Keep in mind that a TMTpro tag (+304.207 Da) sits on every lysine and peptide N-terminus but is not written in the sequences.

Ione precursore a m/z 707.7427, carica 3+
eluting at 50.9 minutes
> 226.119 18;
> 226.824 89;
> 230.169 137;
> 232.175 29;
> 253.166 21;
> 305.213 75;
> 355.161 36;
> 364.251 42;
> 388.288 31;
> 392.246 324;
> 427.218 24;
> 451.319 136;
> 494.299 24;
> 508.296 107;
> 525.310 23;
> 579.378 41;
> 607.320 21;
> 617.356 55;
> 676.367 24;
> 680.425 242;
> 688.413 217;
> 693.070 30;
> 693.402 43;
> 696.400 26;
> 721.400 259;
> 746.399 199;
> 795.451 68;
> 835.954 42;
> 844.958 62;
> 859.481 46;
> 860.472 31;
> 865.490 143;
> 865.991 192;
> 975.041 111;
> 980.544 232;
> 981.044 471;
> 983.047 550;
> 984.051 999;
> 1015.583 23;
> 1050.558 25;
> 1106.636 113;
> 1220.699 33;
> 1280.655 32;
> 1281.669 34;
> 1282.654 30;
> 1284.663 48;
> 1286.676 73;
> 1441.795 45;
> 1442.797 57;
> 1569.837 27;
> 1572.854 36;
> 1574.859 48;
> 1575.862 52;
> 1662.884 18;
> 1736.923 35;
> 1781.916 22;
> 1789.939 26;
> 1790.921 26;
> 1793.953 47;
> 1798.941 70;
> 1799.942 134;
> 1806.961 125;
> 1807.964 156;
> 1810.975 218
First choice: SPQEIRPTIDTQK (confident)
Chemical formula: C80[13C]14H159N21[15N]4O29 | Calculated monoisotopic mass: 2120.2087 Da | Error: -1.1 ppm | Explained intensity: 37% | Bonds covered: 9 of 12 | Neutral mass: 2120.206 Da
Fragment matches: whole tag 305.213; int PQE 355.161; a1+ 364.251; b1+ 392.246; int PTID 427.218; y1+ 451.319; b6++ 508.296; y2+ 579.378; b3+ 617.356; y3+ 680.425; y9++ 688.413; b10++ 721.400; b4+ 746.399; y4+ 795.451; b12++ 835.954; b5+ 859.481; y12++ 865.490; y12++ isotope 865.991; b6+ 1015.583; y7+ 1106.636; b10+ 1441.795; b10+ isotope 1442.797

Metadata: For digestion, trypsin was used. Spectra were acquired on Orbitrap Fusion Lumos.